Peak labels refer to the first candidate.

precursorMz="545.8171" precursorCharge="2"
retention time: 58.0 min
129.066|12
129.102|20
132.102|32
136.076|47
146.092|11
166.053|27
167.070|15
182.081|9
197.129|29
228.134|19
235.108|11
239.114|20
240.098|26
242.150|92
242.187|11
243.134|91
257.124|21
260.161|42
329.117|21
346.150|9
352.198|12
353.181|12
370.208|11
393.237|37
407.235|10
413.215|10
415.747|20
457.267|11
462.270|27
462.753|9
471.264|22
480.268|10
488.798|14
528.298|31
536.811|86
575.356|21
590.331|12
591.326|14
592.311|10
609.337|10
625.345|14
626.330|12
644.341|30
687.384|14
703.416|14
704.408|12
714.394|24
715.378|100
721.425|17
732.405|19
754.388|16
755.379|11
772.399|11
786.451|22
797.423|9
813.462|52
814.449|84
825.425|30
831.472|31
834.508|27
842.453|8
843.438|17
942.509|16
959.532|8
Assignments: y(1) +I (132.102); y(2) +Q (260.161); y(6) (721.425); y(7) +L (834.508); b(2) +QQ (257.124); b(3) +L (370.208); b(6) +KYA (732.405); b(7) +V (831.472); b(8) +Q (959.532); b(8)++ (480.268); y(2)-H2O (242.150); y(2)-NH3 (243.134); b(2)-H2O (239.114); b(2)-NH3 (240.098); b(3)-H2O (352.198); b(3)-NH3 (353.181); b(5)-NH3 (644.341); b(6)-H2O (714.394); b(6)-NH3 (715.378); b(7)-H2O (813.462); b(7)-NH3 (814.449); b(7)-H2O++ (407.235); b(8)-NH3 (942.509); b(8)-H2O++ (471.264); a(6) (704.408); precursor-H2O++ (536.811); int. VQ (228.134); int. YA (235.108); int. LK (242.187); int. KYAV (462.270); immonium Y (136.076)
Sequence: QQLKYAVQI (confidence 0.99)
Modifications: none | Molecular formula: C50H83N13O14 | Error: +1.3 ppm | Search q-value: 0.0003 | Source protein: Tyrosine-protein kinase JAK1 (JAK1, P23458) | Protein positions: 979-987 | Neutral mass: 1089.620 Da | Stretches of unproven order: K4-A6

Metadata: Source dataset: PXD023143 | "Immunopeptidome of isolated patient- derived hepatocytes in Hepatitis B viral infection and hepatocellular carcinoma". Taxonomy: Homo sapiens. Conditions of this sample: extract: HLA-I bound peptides (immunoprecipitation). Undigested sample; no protease applied. Instrument: Orbitrap Fusion Lumos; fragmentation: HCD.